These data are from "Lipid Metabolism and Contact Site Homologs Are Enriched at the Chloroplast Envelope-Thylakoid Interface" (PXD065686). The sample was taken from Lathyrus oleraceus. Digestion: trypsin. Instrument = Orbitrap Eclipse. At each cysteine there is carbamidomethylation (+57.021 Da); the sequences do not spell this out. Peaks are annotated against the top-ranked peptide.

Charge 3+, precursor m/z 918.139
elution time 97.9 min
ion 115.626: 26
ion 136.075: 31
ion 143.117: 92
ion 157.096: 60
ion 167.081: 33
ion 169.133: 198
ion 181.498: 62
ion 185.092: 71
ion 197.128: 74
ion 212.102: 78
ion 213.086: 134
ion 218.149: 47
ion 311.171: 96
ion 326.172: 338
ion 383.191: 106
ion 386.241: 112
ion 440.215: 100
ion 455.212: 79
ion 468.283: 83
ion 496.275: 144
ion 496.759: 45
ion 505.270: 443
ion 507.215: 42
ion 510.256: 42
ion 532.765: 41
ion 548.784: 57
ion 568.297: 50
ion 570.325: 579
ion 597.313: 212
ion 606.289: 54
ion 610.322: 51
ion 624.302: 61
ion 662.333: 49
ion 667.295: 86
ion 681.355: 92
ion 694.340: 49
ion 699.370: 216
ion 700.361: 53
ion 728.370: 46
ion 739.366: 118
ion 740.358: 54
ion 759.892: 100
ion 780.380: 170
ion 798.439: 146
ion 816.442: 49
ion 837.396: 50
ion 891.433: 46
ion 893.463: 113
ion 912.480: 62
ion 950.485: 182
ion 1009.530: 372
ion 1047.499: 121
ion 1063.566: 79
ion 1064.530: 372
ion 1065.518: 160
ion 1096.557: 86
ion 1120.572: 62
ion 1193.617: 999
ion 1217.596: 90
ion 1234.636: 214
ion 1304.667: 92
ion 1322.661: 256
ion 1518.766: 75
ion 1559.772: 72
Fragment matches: 218.149 is y2 +AK | 386.241 is y4 +PA | 570.325 is y6 +PS | 699.370 is y7 +E | 798.439 is y8 +V | 912.480 is y9 +N | 1009.530 is y10 +P | 505.270 is y10++ | 1096.557 is y11 +S | 548.784 is y11++ | 1193.617 is y12 +P | 597.313 is y12++ | 1322.661 is y13 +E | 1518.766 is y15 +PV | 759.892 is y15++ | 383.191 is b4 | 496.275 is b5 +L | 837.396 is b8 +PDE | 950.485 is b9 +L | 1063.566 is b10 +L | 1120.572 is b11 +G | 1234.636 is b12 +N | 1559.772 is b15 +PVE | 681.355 is y7-H2O | 496.759 is y10-NH3++ | 1304.667 is y13-H2O | 893.463 is y18-NH3++ | 1217.596 is b12-NH3 | 143.117 is a2 | 468.283 is a5 | 157.096 is internal-PS-CO | 167.081 is internal-PS-H2O | 169.133 is internal-PV-CO | 185.092 is internal-PS | 197.128 is internal-PV | 212.102 is internal-NP | 213.086 is internal-PD | 311.171 is internal-NPV | 326.172 is internal-IPD | 440.215 is internal-NPVE | 455.212 is internal-LPDE | 510.256 is internal-PVEPS | 568.297 is internal-PDELL | 624.302 is internal-PSPNVE | 667.295 is internal-PDLPDE
Best match: GIPDLPDELLGNPVEPSPNVEPSPAAK (very strong)
Formula: C122H194N30O42 | Theoretical neutral mass: 2751.3967 Da | Explained intensity: 81% | Bonds covered: 17 of 26 | Observed mass: 2751.395 Da | Residues whose order the peaks leave open: G1-D4, P6-E8, P13-V14, P22-S23, P24-A25, A26-K27